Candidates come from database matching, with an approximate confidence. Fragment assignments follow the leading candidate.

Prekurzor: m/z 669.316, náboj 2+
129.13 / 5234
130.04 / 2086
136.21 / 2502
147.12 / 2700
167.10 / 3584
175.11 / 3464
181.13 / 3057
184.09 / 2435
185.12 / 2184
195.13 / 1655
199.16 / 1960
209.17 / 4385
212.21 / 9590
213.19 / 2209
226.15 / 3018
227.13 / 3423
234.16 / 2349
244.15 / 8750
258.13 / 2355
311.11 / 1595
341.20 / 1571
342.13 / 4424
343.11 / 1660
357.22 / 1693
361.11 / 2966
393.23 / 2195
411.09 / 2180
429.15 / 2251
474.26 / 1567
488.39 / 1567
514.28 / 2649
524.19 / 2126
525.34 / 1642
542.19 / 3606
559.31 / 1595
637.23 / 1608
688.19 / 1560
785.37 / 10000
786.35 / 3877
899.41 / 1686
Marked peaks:
- y1, 147.12
- y2, 244.15
- y3, 357.22
- y5, 559.31
- y7, 785.37
- y7²⁺, 393.23
- y8, 899.41
- b3, 342.13
- y1-H2O, 129.13
- y2-H2O, 226.15
- y2-NH3, 227.13
- b2-H2O, 195.13
- a4, 411.09
- y7 M+1, 786.35
Best match: [-17.0265]-QTEPNPEDSLPK
Confidence: 99%
Next best: -
Mods: cyclisation to pyroglutamate on the N-terminus; Chemical formula: C57H88N14O23; Calculated mass: 1336.6147 Da; Protein: Protein VAC14 homolog (Vac14, Q80WQ2); Precursor neutral mass: 1336.617 Da

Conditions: Species sampled: Mus musculus. Sample conditions: material: spinal cord lysate; extract: SDS-PAGE gel slice, in-gel trypsin digest. Spectra were acquired on Orbitrap Fusion Lumos. MS2 resolution: low (0.5 m/z tolerance).